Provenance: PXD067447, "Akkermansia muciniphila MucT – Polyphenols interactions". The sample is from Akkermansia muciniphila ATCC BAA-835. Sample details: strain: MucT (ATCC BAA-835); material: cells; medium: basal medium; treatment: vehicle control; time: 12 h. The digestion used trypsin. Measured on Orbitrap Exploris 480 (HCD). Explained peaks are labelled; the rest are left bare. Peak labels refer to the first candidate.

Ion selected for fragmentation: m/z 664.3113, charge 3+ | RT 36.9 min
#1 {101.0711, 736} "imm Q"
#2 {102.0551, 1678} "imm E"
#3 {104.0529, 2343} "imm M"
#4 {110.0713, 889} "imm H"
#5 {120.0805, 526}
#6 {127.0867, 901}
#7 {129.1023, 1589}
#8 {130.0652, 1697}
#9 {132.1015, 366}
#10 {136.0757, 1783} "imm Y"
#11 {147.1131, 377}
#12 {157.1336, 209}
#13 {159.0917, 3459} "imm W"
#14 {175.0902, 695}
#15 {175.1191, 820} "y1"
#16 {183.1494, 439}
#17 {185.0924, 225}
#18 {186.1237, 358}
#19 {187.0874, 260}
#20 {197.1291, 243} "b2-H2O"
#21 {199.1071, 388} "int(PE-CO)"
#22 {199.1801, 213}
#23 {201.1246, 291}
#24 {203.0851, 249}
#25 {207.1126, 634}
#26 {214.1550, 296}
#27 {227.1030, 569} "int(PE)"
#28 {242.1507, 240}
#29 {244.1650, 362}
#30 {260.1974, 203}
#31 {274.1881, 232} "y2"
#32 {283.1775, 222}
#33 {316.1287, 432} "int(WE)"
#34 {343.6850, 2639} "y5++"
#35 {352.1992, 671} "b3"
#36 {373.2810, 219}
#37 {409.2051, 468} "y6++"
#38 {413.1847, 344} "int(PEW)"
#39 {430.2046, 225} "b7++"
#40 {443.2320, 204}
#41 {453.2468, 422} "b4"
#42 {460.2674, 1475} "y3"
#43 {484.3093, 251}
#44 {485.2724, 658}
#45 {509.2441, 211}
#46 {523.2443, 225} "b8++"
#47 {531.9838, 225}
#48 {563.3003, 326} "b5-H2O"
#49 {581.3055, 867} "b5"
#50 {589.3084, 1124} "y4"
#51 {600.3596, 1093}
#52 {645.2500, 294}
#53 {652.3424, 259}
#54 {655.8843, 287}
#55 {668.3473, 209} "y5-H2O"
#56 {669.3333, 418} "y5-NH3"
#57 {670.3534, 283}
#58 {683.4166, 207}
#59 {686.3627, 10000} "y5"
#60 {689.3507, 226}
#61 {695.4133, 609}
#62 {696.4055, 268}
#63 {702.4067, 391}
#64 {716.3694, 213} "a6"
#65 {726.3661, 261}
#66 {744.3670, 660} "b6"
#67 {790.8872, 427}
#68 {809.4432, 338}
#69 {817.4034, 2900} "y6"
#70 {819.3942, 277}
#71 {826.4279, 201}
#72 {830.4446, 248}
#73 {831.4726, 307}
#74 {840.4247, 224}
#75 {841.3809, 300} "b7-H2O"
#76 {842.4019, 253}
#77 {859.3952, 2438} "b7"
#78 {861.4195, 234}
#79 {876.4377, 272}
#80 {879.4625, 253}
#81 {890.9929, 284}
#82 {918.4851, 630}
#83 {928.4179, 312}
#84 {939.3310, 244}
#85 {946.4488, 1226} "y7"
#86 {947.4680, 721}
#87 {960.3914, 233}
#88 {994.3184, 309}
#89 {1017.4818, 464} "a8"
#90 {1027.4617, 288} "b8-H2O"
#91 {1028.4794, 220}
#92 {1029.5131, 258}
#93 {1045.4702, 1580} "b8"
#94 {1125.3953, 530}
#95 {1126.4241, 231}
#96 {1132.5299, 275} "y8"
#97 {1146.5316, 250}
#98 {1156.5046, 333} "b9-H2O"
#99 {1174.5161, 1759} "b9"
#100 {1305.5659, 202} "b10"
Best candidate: TLHTQYDWEMPEWVR
Confidence in the match: 0.99
PTMs: none
Matched intensity: 66%
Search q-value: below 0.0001
Protein match: Sulfatase (Amuc_1033, B2UQX4)
Protein positions: 297-311